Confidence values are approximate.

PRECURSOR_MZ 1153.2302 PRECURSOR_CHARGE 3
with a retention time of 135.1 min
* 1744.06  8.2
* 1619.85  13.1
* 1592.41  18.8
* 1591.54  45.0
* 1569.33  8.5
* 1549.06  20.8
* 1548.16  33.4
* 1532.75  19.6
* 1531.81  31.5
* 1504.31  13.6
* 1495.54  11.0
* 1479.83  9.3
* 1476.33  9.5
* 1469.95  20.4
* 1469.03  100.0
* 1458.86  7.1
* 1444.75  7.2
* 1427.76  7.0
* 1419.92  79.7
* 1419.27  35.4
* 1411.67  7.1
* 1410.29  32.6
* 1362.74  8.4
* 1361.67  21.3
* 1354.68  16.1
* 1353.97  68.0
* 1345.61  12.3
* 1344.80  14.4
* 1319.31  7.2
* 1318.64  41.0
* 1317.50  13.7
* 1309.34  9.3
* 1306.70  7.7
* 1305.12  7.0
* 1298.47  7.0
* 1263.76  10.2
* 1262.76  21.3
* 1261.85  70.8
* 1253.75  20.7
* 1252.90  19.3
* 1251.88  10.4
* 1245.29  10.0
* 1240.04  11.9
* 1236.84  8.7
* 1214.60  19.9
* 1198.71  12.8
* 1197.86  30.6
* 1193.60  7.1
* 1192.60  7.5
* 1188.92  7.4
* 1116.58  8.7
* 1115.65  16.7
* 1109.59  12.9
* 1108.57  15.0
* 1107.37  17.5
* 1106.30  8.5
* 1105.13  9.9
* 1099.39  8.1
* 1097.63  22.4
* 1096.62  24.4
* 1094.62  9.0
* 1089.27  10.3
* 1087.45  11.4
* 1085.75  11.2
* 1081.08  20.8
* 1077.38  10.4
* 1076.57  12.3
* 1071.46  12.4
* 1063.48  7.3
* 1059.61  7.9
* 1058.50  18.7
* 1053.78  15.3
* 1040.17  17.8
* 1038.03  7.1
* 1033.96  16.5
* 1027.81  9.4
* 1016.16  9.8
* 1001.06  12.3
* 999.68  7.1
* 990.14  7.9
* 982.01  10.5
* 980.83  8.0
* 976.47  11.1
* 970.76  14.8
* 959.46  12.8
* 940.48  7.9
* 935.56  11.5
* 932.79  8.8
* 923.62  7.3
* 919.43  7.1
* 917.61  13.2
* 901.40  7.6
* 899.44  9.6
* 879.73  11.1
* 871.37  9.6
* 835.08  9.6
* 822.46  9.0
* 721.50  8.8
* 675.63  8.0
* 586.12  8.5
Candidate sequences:
1. FQSSAVMALQEASEAYLVGLFEDTNLCAIHAK picked at isotope +1 30%
2. FQSSAVMALQEASEAYLVGLFEDTN[+0.9840]LCAIHAK 10%
3. FQSSAVMALQ[+0.9840]EASEAYLVGLFEDTNLCAIHAK 5%
Marked peaks (top candidate):
y10: 1085.75
y11: 1214.60
y12: 1361.67
y14: 1531.81
y16: 1744.06
y22++: 1197.86
y23++: 1261.85
y24++: 1318.64
y25++: 1353.97
y26++: 1419.27
y27++: 1469.03
y28++: 1504.31
y29++: 1548.16
y30++: 1591.54
b8: 822.46
b9: 935.56
b10: 1063.48
b11: 1192.60
b14: 1479.83
y26-H2O++: 1410.29
b28++ or y28-H2O++: 1495.54
b11 isotope: 1193.60
y12 isotope: 1362.74

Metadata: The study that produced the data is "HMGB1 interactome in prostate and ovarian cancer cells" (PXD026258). Sample source (organism): Homo sapiens. Conditions of this sample: material: cancer cells. The digesting enzyme was trypsin. Measured on LTQ Orbitrap Velos (CID). The fragment scans are low resolution (about ±0.5 m/z).